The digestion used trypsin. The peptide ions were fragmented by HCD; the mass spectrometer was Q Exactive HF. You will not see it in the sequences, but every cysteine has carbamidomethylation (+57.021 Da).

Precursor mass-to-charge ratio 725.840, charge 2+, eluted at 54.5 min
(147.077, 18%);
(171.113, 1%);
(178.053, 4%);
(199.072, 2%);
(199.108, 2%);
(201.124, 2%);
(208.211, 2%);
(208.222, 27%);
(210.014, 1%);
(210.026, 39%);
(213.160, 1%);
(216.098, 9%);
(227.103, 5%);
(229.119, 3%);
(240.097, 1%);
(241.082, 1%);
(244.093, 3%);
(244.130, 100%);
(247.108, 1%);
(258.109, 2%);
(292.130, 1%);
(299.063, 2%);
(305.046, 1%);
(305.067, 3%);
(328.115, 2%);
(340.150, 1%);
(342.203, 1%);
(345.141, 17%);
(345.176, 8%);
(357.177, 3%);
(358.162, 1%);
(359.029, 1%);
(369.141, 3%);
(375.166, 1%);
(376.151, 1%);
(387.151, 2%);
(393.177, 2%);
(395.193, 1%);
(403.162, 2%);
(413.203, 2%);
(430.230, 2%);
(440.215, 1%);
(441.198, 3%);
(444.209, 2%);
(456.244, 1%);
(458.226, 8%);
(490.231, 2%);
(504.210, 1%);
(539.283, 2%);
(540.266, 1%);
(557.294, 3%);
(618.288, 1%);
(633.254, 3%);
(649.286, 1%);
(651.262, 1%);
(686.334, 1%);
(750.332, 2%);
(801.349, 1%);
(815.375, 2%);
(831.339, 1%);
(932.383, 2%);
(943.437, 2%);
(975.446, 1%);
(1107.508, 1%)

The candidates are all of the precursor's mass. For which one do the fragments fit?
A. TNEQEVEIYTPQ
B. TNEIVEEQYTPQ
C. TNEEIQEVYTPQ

(B)
Count the b and y ions that match: 6 for A, 10 for B and 6 for C.

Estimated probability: 0.99
Labelled peaks: 147.08 (y1); 244.13 (y2); 345.18 (y3); 216.10 (b2); 345.14 (b3); 458.23 (b4); 557.29 (b5); 686.33 (b6); 815.38 (b7); 943.44 (b8); 227.10 (y2-NH3); 490.23 (y4-H2O); 618.29 (y5-H2O); 975.45 (y8-H2O); 199.07 (b2-NH3); 328.12 (b3-NH3); 440.22 (b4-H2O); 441.20 (b4-NH3); 539.28 (b5-H2O); 540.27 (b5-NH3); 430.23 (a4); 171.11 (internal TP-CO); 199.11 (internal TP); 201.12 (internal VE-CO); 213.16 (internal IV); 229.12 (internal VE); 240.10 (internal EQ-H2O); 244.09 (internal NE); 258.11 (internal EQ); 292.13 (internal QY); 340.15 (internal VEE-H2O); 342.20 (internal EIV); 357.18 (internal NEI); 358.16 (internal VEE); 369.14 (internal EEQ-H2O); 375.17 (internal QYT-H2O); 387.15 (internal EEQ); 393.18 (internal QYT); 456.24 (internal NEIV)